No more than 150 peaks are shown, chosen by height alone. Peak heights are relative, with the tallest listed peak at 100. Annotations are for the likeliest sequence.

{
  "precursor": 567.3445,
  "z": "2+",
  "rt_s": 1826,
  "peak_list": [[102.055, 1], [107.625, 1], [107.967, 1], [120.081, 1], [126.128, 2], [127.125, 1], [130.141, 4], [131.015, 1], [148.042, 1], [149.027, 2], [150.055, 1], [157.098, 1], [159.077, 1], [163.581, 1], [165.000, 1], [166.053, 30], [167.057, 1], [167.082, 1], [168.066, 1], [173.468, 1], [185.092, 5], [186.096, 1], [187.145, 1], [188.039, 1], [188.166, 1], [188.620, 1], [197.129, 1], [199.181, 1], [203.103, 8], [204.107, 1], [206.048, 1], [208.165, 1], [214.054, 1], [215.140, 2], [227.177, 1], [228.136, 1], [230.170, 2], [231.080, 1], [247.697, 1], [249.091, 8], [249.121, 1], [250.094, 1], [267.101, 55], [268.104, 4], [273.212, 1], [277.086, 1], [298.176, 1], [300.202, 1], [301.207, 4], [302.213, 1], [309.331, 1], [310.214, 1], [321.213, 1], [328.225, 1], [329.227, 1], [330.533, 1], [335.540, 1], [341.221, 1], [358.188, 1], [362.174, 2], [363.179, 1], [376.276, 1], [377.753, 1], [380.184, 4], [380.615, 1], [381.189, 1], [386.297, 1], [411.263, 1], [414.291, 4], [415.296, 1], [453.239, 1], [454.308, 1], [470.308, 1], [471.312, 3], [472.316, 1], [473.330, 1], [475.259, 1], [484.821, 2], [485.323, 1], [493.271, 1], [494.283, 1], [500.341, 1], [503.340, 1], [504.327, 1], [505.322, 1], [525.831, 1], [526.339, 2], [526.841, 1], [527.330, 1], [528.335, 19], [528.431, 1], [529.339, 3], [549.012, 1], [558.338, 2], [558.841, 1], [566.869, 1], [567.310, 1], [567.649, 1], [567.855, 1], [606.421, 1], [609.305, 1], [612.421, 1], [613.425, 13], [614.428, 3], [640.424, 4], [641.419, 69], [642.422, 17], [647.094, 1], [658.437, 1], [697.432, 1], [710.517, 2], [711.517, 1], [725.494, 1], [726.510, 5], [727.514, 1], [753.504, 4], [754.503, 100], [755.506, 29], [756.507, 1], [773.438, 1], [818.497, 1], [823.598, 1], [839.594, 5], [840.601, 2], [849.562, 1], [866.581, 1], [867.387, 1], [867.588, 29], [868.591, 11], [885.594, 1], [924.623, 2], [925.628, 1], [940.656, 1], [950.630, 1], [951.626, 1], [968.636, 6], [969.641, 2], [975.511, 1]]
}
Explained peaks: 754.503: b6+, 641.419: b5+, 267.101: y2+, 166.053: y1+, 755.506: b6+ iso1, 867.588: b7+, 528.335: b4+, 642.422: b5+ iso1, 613.425: a5+, 868.591: b7+ iso1, 249.091: y2-H2O+, 203.103: y2-CH4SO+, 968.636: b8+, 726.510: a6+, 839.594: a7+, 301.207: b1+, 130.141: reporter, 414.291: b2+, 268.104: y2+ iso1, 380.184: y3+, 529.339: b4+ iso1, 614.428: a5+ iso1, 471.312: b3+, 969.641: b8+ iso1, 215.140: int. IT, 362.174: y3-H2O+, 558.338: p-H2O++, 230.170: tag ion, 126.128: reporter, 840.601: a7+ iso1, 727.514: a6+ iso1, 950.630: b8-H2O+, 558.841: p-H2O++ iso1, 167.057: y1+ iso1, 127.125: reporter, 328.225: int. LIT, 951.626: b8-H2O+ iso1, 386.297: a2+, 475.259: y4-H2O+, 227.177: int. IL, 273.212: a1+, 187.145: int. IT-CO, 493.271: y4+, 500.341: a4+, 250.094: y2-H2O+ iso1, 197.129: int. IT-H2O, 415.296: b2+ iso1, 381.189: y3+ iso1, 199.181: int. IL-CO, 310.214: int. LIT-H2O, 756.507: b6+ iso2, 341.221: int. LGGI, 148.042: y1-H2O+, 204.107: y2-CH4SO+ iso1, 363.179: y3-H2O+ iso1, 102.055: y1-CH4SO+, 329.227: int. LIT iso1, 302.213: b1+ iso1, 472.316: b3+ iso1, 228.136: int. LGG
Peptide call: (tmt)-ALGGILITM(ox) (0.99)
Calculated mass: 1132.6729 Da; Mass error: +1.4 ppm; Matched intensity: 90%; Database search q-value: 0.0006; Protein: Uncharacterized protein (CHLRE_02g102050v5, A0A2K3E2D1); Residues: 833-841; Precursor neutral mass: 1132.674 Da

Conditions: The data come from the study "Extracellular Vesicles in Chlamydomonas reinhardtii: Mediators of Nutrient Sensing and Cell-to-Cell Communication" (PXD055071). Species sampled: Chlamydomonas reinhardtii. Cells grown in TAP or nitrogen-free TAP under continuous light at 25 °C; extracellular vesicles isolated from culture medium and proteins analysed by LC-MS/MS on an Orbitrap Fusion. Conditions of this sample: material: extracellular vesicles from culture medium. Peptides were generated by digestion with trypsin. The spectra come from Orbitrap Fusion, and fragmentation was by HCD.